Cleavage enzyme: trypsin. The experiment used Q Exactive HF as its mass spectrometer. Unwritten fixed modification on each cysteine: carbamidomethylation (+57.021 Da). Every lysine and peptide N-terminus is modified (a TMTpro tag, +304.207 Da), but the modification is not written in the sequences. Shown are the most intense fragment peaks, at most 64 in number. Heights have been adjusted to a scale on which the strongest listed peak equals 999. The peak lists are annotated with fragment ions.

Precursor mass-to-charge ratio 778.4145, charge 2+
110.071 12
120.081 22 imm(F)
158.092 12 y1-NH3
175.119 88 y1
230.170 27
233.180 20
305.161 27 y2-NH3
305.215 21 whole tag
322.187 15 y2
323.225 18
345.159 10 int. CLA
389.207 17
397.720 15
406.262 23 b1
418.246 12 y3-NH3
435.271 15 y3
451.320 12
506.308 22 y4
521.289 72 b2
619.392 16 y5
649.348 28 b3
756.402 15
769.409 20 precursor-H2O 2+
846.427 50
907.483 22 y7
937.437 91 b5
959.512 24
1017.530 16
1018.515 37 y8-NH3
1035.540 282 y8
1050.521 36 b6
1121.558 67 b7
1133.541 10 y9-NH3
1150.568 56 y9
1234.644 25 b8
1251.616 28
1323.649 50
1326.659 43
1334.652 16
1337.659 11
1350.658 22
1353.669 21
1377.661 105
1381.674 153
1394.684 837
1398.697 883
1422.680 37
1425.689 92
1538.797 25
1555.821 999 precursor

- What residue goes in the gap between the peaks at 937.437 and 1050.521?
  Peak-to-peak difference 113.084; matches leucine or isoleucine (L/I), residue mass 113.084.

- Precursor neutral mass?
  Subtract 1.00728 from the m/z and multiply the result by 2: 1554.814 Da.

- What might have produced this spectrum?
  TDQQCLALFR, 99%

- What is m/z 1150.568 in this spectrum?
  Ion: y9. m/z: 1150.568. Corresponds to the last 9 residues (DQQCLALFR), charge 1+.

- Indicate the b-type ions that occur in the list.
  b1, b2, b3, b5, b6, b7 and b8.

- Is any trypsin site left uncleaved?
  There are none.